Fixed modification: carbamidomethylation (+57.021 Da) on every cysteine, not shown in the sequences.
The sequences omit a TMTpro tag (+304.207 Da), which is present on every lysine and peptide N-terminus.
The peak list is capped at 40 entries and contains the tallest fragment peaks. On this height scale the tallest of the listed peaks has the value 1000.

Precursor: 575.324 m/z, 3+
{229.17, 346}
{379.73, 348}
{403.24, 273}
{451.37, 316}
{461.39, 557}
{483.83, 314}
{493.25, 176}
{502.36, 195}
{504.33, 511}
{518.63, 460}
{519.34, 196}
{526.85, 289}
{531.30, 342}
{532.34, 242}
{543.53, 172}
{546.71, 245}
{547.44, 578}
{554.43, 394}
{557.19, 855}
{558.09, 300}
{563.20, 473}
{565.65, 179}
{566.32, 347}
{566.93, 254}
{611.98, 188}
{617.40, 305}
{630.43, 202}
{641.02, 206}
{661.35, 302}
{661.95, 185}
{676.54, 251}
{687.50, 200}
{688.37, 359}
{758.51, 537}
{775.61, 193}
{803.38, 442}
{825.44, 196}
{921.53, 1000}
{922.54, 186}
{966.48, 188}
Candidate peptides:
1. LLVGAYDADVDIR - almost certain
Modifications: only the fixed ones
Matched intensity: 46%
Backbone bonds with an ion: 10 of 12
Neutral mass: 1722.950 Da
Stretches of unproven order: L1-L2, D11-I12
Peak assignments:
{229.17, 346} "unknown"
{379.73, 348} "unknown"
{403.24, 273} "y3"
{451.37, 316} "unknown"
{461.39, 557} "b6^2+"
{483.83, 314} "y8^2+"
{493.25, 176} "unknown"
{502.36, 195} "y4"
{504.33, 511} "unknown"
{518.63, 460} "unknown"
{519.34, 196} "unknown"
{526.85, 289} "unknown"
{531.30, 342} "b2"
{532.34, 242} "unknown"
{543.53, 172} "unknown"
{546.71, 245} "unknown"
{547.44, 578} "unknown"
{554.43, 394} "b8^2+"
{557.19, 855} "unknown"
{558.09, 300} "unknown"
{563.20, 473} "unknown"
{565.65, 179} "unknown"
{566.32, 347} "unknown"
{566.93, 254} "unknown"
{611.98, 188} "b9^2+"
{617.40, 305} "y5"
{630.43, 202} "b3"
{641.02, 206} "unknown"
{661.35, 302} "b10^2+"
{661.95, 185} "unknown"
{676.54, 251} "unknown"
{687.50, 200} "b4"
{688.37, 359} "y6"
{758.51, 537} "b5"
{775.61, 193} "b12^2+"
{803.38, 442} "y7"
{825.44, 196} "unknown"
{921.53, 1000} "b6"
{922.54, 186} "b6 13C"
{966.48, 188} "y8"

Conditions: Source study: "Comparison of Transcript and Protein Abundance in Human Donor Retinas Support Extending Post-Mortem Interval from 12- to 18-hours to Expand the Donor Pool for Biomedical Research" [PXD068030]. The material is from Homo sapiens. The sample: material: retina (macular punch inferior to fovea); mixed in multiplex: post-mortem interval 12 h and 18 h, 7 donors; fraction: high pH fraction 23% acetonitrile. Peptides were generated by digestion with trypsin. Precursors were fragmented using CID; instrument: Orbitrap Eclipse. Expect fragment mass errors of up to 0.5 m/z.